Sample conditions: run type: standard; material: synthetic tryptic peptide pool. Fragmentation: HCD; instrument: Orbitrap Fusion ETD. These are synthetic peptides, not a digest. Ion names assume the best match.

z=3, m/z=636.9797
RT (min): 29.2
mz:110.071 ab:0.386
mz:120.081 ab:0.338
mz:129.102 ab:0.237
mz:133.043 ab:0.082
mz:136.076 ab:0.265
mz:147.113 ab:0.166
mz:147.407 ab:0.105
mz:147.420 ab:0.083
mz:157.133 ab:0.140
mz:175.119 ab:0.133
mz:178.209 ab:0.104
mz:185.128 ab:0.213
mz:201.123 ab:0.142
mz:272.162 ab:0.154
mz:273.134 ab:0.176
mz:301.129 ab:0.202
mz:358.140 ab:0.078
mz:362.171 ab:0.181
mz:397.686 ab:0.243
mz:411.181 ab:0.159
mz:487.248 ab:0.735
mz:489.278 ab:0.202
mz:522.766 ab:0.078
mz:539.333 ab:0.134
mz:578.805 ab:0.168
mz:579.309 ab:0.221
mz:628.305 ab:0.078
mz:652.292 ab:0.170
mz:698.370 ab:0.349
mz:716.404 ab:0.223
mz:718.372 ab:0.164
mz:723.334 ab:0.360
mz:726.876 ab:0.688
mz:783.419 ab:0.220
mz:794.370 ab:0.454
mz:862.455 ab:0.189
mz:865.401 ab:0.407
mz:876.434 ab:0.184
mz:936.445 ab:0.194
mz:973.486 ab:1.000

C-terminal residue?
R, arginine.

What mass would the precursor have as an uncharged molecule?
From (m/z − 1.00728) × 3 we get 1907.917 Da.

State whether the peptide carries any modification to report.
Yes, it carries carbamidomethylation on C13.

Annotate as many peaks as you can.
133.043 (Imm-C(cam)); 175.119 (y1); 201.123 (IS internal); 487.248 (y8^2); 489.278 (y4); 522.766 (y9^2); 652.292 (b7); 716.404 (y6); 723.334 (b8); 794.370 (b9); 865.401 (b10); 876.434 (y7); 936.445 (b11); 973.486 (y8)

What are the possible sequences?
PGPEEAAAAAAPC[Carbamidomethyl]NISVQR, 99%

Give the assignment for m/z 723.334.
m/z 723.334 corresponds to b8, i.e. the first 8 residues (PGPEEAAA), charge 1+.

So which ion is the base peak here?
m/z 973.486 is identified as y8, representing the last 8 residues (PCNISVQR), charge 1+.